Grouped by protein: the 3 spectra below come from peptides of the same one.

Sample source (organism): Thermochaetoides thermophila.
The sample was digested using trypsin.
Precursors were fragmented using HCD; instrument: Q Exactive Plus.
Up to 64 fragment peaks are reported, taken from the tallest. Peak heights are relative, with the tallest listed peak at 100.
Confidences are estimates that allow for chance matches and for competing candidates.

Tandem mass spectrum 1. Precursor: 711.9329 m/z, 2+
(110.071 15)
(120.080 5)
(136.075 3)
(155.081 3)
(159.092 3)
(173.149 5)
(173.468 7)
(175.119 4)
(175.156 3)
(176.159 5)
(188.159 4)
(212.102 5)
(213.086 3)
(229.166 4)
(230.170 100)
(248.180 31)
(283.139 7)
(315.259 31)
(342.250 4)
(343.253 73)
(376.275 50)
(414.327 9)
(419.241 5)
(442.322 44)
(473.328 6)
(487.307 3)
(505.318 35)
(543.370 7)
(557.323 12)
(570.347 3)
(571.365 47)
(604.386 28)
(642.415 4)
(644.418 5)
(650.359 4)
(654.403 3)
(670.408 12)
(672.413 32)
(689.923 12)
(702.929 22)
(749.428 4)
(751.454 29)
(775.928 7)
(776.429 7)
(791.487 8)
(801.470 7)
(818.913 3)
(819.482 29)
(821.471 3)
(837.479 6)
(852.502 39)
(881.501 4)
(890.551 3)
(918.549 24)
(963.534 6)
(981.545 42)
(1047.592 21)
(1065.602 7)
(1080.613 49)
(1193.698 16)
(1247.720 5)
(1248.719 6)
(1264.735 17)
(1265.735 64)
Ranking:
#1 [TMT6plex]-LVETFVEK[TMT6plex] - 99%
Marked peaks: tag ion (230.17), b1 (343.25), y1 (376.28), y7 (1080.61), b3 (571.37), b2 (442.32), y6 (981.55), y5 (852.50), y2 (505.32), b4 (672.41), a1 (315.26), b5 (819.48), y4 (751.45), y3 (604.39), b6 (918.55), prec-H2O^2 (702.93), b7 (1047.59), a2 (414.33), a5 (791.49), a3 (543.37), b5-H2O (801.47), y6-H2O (963.53), a4 (644.42), imm(F) (120.08), b4-H2O (654.40), a6 (890.55), y2-H2O (487.31)

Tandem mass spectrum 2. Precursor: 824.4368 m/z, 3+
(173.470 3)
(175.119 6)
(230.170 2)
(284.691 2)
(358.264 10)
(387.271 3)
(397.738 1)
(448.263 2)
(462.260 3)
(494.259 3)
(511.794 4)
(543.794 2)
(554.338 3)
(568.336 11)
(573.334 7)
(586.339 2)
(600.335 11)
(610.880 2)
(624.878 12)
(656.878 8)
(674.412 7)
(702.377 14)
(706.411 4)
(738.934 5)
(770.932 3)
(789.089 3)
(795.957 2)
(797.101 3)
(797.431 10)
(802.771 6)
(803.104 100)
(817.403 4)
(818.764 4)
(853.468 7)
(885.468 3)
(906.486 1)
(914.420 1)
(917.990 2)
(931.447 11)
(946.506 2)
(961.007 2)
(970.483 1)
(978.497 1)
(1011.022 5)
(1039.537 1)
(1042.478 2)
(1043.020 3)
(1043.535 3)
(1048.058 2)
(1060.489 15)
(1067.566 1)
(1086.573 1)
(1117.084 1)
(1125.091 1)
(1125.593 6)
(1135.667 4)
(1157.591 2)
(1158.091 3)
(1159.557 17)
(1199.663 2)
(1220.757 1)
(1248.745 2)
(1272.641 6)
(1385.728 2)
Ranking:
#1 [TMT6plex]-M[Oxidation]VRPEEVLIVENDEGEIVR - 99%
Marked peaks: prec-CH4SO^3 (803.10), y10 (1159.56), y9 (1060.49), y6 (702.38), y8 (931.45), b8^2 (600.34), b9^2 (656.88), y5 (573.33), y11 (1272.64), y1 (175.12), b8-CH4SO (1135.67), b10^2 (706.41), y7 (817.40), prec-NH3^3 (818.76), b13^2 (885.47), y3 (387.27), b11^2 (770.93), b6^2 (494.26), b16^2 (1043.02), b8 (1199.66), b7^2 (543.79), y12 (1385.73), tag ion (230.17), y18^2 (1048.06), b9-CH4SO (1248.75), y9-H2O (1042.48), y8-NH3 (914.42), b6-NH3 (970.48), b7 (1086.57), y18-NH3^2 (1039.54), b15^2 (978.50)

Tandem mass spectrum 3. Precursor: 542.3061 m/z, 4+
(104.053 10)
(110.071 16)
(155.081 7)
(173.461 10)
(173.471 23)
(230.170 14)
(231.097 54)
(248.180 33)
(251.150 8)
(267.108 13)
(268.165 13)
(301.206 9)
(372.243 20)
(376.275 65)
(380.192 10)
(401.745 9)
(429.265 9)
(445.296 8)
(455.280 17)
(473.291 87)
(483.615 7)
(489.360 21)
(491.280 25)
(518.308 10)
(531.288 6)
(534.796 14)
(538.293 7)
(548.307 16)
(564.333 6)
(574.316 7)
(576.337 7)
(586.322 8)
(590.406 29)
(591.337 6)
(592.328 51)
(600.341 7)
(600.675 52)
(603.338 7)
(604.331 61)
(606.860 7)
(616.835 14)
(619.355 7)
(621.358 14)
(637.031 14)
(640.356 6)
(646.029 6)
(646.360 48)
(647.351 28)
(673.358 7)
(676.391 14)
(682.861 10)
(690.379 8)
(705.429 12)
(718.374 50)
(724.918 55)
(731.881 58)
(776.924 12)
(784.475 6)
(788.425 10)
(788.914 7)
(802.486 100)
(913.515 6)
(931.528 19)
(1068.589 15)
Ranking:
#1 [TMT6plex]-AATMNPGILHEPDTIK[TMT6plex] - 99%
Marked peaks: y5 (802.49), b3 (473.29), y1 (376.28), b4 (604.33), y11^2 (724.92), b5 (718.37), y3 (590.41), int(PGILHE) (647.35), y2 (489.36), b2 (372.24), y6 (931.53), b3-H2O (455.28), imm(H) (110.07), y7 (1068.59), y10^2 (676.39), y7^2 (534.80), tag ion (230.17), int(PGI) (268.17), int(HE) (267.11), y4 (705.43), b11^2 (682.86), int(PGILH) (518.31), int(LHE) (380.19), imm(M) (104.05), y5^2 (401.75), b1 (301.21), int(LH) (251.15), a5 (690.38), a3 (445.30), b4-H2O (586.32), a4 (576.34), int(PG) (155.08), y11^3 (483.62), y8^2 (591.34), y6-H2O (913.52), y5-H2O (784.48)

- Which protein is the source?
  Exportin-1 C-terminal domain-containing protein (CTHT_0002400, G0RZB7, Chaetomium thermophilum).

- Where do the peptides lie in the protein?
  MVRPEEVLIVENDEGEIVR (387-405), AATMNPGILHEPDTIK (634-649), LVETFVEK (721-728).

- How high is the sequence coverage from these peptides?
  A total of 43 of 1043 residues (4%).